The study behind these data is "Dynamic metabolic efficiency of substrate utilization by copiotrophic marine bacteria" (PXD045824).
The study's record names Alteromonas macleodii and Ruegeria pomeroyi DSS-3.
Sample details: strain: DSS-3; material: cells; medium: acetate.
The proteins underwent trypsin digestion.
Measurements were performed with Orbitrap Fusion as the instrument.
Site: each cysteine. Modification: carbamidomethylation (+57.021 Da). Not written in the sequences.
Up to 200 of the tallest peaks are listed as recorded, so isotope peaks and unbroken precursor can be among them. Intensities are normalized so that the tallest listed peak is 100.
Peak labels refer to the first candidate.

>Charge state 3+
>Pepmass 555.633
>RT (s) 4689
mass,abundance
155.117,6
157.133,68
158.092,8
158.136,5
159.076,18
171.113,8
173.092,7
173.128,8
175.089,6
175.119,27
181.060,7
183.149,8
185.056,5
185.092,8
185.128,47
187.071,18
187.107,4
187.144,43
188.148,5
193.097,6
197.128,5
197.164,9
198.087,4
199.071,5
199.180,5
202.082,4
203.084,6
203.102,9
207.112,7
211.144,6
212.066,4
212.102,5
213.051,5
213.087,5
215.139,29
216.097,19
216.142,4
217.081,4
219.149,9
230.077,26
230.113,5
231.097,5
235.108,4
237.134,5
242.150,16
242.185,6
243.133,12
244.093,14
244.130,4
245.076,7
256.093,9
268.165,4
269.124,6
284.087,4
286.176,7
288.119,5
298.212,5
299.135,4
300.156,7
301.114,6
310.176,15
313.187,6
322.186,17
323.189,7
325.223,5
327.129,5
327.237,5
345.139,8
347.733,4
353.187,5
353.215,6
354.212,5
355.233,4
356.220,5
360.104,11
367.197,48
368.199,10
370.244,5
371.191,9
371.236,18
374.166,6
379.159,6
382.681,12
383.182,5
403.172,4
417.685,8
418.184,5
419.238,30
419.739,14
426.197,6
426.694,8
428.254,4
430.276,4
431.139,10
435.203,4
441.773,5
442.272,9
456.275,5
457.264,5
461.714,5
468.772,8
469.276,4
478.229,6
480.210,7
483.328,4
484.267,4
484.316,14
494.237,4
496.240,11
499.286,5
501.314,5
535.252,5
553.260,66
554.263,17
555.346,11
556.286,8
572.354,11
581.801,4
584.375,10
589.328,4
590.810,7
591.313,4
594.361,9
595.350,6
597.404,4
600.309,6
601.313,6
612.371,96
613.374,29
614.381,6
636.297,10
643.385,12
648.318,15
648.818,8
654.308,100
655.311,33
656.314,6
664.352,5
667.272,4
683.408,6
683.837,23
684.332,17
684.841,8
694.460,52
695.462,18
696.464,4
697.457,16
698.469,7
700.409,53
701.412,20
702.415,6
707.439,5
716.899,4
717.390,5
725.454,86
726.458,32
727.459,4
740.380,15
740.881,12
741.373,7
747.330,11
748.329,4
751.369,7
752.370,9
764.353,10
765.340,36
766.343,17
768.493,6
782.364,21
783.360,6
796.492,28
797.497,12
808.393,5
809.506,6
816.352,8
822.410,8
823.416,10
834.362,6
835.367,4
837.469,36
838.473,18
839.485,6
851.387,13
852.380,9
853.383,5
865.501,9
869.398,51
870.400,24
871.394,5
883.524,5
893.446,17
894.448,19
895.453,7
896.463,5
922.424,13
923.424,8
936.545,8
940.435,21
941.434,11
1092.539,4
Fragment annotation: LA-CO internal = 157.13 | LA-CO internal isotope = 158.14 | AS internal = 159.08 | GL internal = 171.11 | LA internal = 185.13 | GE internal = 187.07 | SQ-H2O internal = 198.09 | QT-H2O internal = 212.10 | SQ internal = 216.10 | QT internal = 230.11 | LAG internal = 242.15 | b2+ = 242.19 | LE internal = 243.13 | GEG internal = 244.09 | TGE internal = 288.12 | y2+ = 310.18 | AGLA internal = 313.19 | TGEG internal = 345.14 | b3-H2O+ = 353.22 | LAGL internal = 355.23 | LEL internal = 356.22 | y3+ = 367.20 | y3+ isotope = 368.20 | ELAG internal = 371.19 | SQTG internal = 374.17 | y7-H2O++ = 382.68 | y7-H2O++ isotope = 383.18 | y8-H2O++ = 426.20 | y8-NH3++ = 426.69 | y8++ = 435.20 | y9-H2O++ = 461.71 | y4-H2O+ = 478.23 | b4+ = 484.32 | y4+ = 496.24 | y5-H2O+ = 535.25 | y5+ = 553.26 | y5+ isotope = 554.26 | a6+ = 584.38 | b6-H2O+ = 594.36 | b6-NH3+ = 595.35 | b6+ = 612.37 | b6+ isotope = 613.37 | b6+ 2nd isotope = 614.38 | y6-H2O+ = 636.30 | y6+ = 654.31 | y6+ isotope = 655.31 | y6+ 2nd isotope = 656.31 | a7+ = 697.46 | b7-H2O+ = 707.44 | b7+ = 725.45 | b7+ isotope = 726.46 | b7+ 2nd isotope = 727.46 | y7-H2O+ = 764.35 | y7-NH3+ = 765.34 | y7-NH3+ isotope = 766.34 | a8+ = 768.49 | y7+ = 782.36 | y7+ isotope = 783.36 | b8+ = 796.49 | b8+ isotope = 797.50 | y8-H2O+ = 851.39 | y8+ = 869.40 | y8+ isotope = 870.40 | b9+ = 883.52 | y9-H2O+ = 922.42 | y9-H2O+ isotope = 923.42 | y9+ = 940.44 | y9+ isotope = 941.43 | y11-H2O+ = 1092.54
Best match: KLELAGLASQTGEGYK
P(correct): 99%
Also possible: nothing close
Mods: none
Share of listed intensity explained: 51%
Backbone bonds with an ion: 11 of 15
Protein: Esterase-lipase (SPOA0087a, V5XJP1)
Location: 197-212
Species: Ruegeria pomeroyi
Stretches of unproven order: K1-L2, E3-L4, A5-G6, Y15-K16
Likely also present: TLAASGIGDFR (2+), giving y1+ = 175.12 | b2+ = 215.14 | b3+ = 286.18 | y2+ = 322.19 | y4+ = 494.24 | y7+ = 751.37 | y8+ = 822.41 | y9+ = 893.45